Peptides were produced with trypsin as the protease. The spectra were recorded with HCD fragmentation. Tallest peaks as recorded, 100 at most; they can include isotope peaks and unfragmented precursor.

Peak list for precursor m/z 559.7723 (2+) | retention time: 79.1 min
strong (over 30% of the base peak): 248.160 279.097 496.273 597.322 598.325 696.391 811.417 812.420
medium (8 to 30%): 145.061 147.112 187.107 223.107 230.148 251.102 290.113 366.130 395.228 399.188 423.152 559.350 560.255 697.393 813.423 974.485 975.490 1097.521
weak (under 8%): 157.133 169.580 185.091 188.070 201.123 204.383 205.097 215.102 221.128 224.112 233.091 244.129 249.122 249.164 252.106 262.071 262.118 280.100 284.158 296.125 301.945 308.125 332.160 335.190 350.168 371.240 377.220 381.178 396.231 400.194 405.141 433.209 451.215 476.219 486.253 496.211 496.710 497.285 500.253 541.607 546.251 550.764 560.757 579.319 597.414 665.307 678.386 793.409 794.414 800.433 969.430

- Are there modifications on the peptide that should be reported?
  No.

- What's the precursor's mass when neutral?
  It is 1117.530 Da, since (m/z − 1.00728) × 2 gives that value.

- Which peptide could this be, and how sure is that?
  GSYDVTTFTK (confidence 0.99)

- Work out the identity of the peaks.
  811.417 y7; 597.322 y5; 696.391 y6; 812.420 y7 isotope; 279.097 internal YD; 598.325 y5 isotope; 248.160 y2; 496.273 y4; 395.228 y3; 697.393 y6 isotope; 223.107 internal SY-28; 251.102 internal SY; 974.485 y8; 147.112 y1; 145.061 b2; 290.113 b3-18; 975.490 y8 isotope; 366.130 internal SYD; 187.107 internal DV-28; 423.152 b4; 813.423 y7 2nd isotope; 230.148 y2-18; 350.168 internal TTF; 249.122 internal TF; 215.102 internal DV; 396.231 y3 isotope; 405.141 b4-18; 332.160 internal TTF-18; 280.100 internal YD isotope; 678.386 y6-18; 233.091 internal SY-18; 793.409 y7-18; 249.164 y2 isotope; 224.112 internal SY-28 isotope; 794.414 y7-18 isotope; 550.764 precursor-18^2+; 201.123 internal VT; 308.125 b3; 252.106 internal SY isotope; 377.220 y3-18; 221.128 internal TF-28; 451.215 internal TTFT